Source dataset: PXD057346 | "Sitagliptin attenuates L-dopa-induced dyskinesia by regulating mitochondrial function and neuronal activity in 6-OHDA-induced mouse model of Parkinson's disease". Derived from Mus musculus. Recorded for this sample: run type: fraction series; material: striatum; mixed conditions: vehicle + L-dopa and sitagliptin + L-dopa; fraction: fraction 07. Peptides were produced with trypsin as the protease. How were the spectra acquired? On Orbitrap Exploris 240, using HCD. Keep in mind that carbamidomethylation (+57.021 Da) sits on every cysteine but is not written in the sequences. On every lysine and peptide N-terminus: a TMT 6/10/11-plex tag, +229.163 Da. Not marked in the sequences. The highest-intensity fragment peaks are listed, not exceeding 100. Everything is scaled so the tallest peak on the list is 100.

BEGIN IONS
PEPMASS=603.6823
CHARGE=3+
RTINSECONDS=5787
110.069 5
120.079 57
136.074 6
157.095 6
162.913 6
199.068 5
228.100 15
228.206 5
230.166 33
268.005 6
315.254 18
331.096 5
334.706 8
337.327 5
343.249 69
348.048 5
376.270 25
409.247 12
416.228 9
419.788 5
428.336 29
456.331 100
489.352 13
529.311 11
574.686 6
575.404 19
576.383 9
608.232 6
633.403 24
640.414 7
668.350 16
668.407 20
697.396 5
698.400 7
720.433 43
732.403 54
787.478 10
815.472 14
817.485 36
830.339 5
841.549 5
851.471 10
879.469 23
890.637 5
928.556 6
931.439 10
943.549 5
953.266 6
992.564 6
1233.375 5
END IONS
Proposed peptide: LIM[+15.9949]EFLPSGSLK
Conf.: 99%
Mods: oxidation on M3 | Molecular formula: C78[13C]8H143N15[15N]2O22S | Calculated monoisotopic mass: 1808.0523 Da | Error: -15.1 ppm | Explained intensity: 74% | Backbone bonds with an ion: 10 of 11 | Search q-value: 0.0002 | Protein match: Tyrosine-protein kinase JAK1 (Jak1, P52332) | Measured neutral mass: 1808.025 Da
Peak identities: 120.08: imm F, 230.17: whole tag, 315.25: a1, 343.25: b1, 376.27: y1, 409.25: y6(2+), 428.34: a2, 456.33: b2, 489.35: y2, 576.38: y3, 633.40: y4, 668.35: y10-H2O(2+), 668.41: b4-CH4SO, 720.43: y5, 732.40: b4, 815.47: b5-CH4SO, 817.49: y6, 851.47: a5, 879.47: b5, 928.56: b6-CH4SO